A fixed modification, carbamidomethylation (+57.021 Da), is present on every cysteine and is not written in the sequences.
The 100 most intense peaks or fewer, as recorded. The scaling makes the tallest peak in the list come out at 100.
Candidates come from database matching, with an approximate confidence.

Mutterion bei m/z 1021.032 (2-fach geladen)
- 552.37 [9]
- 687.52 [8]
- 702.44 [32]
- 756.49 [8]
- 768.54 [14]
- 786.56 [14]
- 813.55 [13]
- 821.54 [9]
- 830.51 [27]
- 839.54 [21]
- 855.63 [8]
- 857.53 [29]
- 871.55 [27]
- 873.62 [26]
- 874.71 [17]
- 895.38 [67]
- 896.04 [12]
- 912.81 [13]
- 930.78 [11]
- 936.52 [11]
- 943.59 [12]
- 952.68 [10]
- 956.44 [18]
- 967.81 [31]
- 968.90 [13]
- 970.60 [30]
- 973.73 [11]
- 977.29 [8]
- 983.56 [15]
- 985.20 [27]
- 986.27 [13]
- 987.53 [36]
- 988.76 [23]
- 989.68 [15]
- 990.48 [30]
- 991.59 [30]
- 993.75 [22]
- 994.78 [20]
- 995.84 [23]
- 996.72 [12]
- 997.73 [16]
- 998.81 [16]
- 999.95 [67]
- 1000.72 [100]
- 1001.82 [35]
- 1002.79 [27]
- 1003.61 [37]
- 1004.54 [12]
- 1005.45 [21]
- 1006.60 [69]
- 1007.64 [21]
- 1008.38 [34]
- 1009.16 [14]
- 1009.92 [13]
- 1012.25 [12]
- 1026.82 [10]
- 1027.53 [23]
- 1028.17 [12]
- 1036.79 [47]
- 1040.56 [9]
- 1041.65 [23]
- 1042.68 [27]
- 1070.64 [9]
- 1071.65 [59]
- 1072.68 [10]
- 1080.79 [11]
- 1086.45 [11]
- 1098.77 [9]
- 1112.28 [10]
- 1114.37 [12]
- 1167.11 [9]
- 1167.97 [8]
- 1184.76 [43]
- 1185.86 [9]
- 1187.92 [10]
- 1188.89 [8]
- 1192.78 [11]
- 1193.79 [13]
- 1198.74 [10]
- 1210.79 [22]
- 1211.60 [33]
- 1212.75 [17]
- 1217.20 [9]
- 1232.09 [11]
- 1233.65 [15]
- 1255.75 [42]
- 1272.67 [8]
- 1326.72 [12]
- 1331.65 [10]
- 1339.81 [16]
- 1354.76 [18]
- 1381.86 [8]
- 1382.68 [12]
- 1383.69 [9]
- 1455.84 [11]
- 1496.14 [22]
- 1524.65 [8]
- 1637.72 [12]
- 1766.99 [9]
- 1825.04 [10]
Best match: EAVSGQDVALAGLQGQLEQK (99%)
Modified residues: none; Share of listed intensity explained: 32%; Backbone bonds with an ion: 10 of 19; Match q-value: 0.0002; Protein: Golgin subfamily A member 4 (Golga4, Q91VW5); Residues the ladder does not order: E1-V3, S4-D7, G15-E18, Q19-K20
Peak annotations: 1000.72 [y9], 1071.65 [y10], 1184.76 [y11], 1255.75 [y12], 1001.82 [y9 iso1], 1211.60 [b13], 702.44 [y6], 970.60 [b10], 857.53 [b9], 871.55 [y17(2+)], 830.51 [y7], 1041.65 [b11], 839.54 [b9-H2O], 1354.76 [y13], 1212.75 [b13 iso1], 1339.81 [b14], 983.56 [y9-NH3], 786.56 [b8], 943.59 [y8], 1012.25 [parent-H2O(2+)], 1072.68 [y10 iso1], 1185.86 [y11 iso1], 1766.99 [b18]

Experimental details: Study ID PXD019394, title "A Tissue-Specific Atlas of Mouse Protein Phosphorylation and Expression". Sample: Mus musculus. The proteins underwent trypsin digestion. Data were collected with CID fragmentation on LTQ Orbitrap. Fragment tolerance: 0.5 m/z.